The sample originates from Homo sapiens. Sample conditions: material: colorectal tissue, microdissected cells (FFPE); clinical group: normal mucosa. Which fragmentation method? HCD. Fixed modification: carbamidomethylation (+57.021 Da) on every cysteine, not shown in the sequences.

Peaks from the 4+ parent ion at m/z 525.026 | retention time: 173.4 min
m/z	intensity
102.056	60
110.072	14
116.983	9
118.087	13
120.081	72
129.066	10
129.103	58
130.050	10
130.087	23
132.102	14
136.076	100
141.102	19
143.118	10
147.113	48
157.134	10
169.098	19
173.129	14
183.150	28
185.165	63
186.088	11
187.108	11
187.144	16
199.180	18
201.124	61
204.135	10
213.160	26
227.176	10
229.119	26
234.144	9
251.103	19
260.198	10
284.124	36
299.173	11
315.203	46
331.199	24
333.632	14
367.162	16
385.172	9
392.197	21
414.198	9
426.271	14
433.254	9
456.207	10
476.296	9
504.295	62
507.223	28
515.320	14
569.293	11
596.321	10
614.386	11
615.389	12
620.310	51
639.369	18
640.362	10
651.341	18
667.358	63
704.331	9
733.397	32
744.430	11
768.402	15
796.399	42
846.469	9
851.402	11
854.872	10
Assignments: 147.113 y1 +K; 392.197 y3 +NM; 507.223 y4 +D; 620.310 y5 +L; 733.397 y6 +L; 846.469 y7 +L; 651.341 y12^2; 433.254 b3 +RLY; 504.295 b4 +A; 667.358 b5 +Y; 796.399 b6 +E; 129.103 y1-H2O; 130.087 y1-NH3; 476.296 a4; 768.402 a6; 284.124 internal PAD; 385.172 internal PADT; 456.207 internal PADTA; 569.293 internal PADTAL; 102.056 imm(E); 136.076 imm(Y)
Peptide: RLYAYEPADTALLLDNMK (99%)
Theoretical neutral mass: 2096.0612 Da
Explained intensity: 48%
Protein: Anterior gradient protein 2 homolog (AGR2, O95994)
Residues the ladder does not order: R1-Y3, P7-A11, N16-M17